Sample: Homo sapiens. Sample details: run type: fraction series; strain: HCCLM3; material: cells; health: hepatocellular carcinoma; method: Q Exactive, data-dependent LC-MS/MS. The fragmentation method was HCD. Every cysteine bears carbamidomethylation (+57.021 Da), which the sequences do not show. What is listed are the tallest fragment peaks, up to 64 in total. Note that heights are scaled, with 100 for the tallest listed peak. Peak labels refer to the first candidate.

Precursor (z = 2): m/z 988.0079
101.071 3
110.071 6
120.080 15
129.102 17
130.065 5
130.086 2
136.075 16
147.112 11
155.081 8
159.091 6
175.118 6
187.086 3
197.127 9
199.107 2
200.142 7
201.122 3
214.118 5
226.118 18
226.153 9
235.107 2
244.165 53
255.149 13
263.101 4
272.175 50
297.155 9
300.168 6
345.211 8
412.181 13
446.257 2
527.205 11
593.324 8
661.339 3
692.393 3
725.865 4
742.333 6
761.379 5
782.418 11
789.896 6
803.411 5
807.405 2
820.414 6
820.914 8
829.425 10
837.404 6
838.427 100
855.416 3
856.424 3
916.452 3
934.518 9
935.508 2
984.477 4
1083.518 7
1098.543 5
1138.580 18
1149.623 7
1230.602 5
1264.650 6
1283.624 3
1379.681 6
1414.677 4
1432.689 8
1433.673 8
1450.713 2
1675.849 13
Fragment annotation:
147.112	y1 +K
244.165	y2 +P
345.211	y3 +T
446.257	y4 +T
593.324	y5 +F
692.393	y6 +V
934.518	y8 +LE
1149.623	y10 +SK
1264.650	y11 +D
1379.681	y12 +D
1450.713	y13 +A
725.865	y13 2+
761.379	y14 2+ +A
789.896	y15 2+ +G
1675.849	y16 +P
838.427	y16 2+
300.168	b2 +WI
1283.624	b12
129.102	y1-H2O
130.086	y1-NH3
226.153	y2-H2O
803.411	y7-H2O
829.425	y16-H2O 2+
807.405	b15-NH3 2+
272.175	a2
155.081	int(PG)
199.107	int(TP)
226.118	int(PGA)
297.155	int(PGAA)
412.181	int(PGAAD)
527.205	int(PGAADD)
120.080	imm. F
159.091	imm. W
First choice: WIPGAADDSKLEVFTTPK
Certainty: high
Other candidates: nothing close
Elemental formula: C91H139N21O28; Calculated monoisotopic mass: 1974.0098 Da; Intensity explained: 69%; Bonds covered: 14 of 17; Source protein: Protein ELYS (AHCTF1, Q8WYP5); Taxon: Homo sapiens; Stretches of unproven order: W1-I2, S9-K10, L11-E12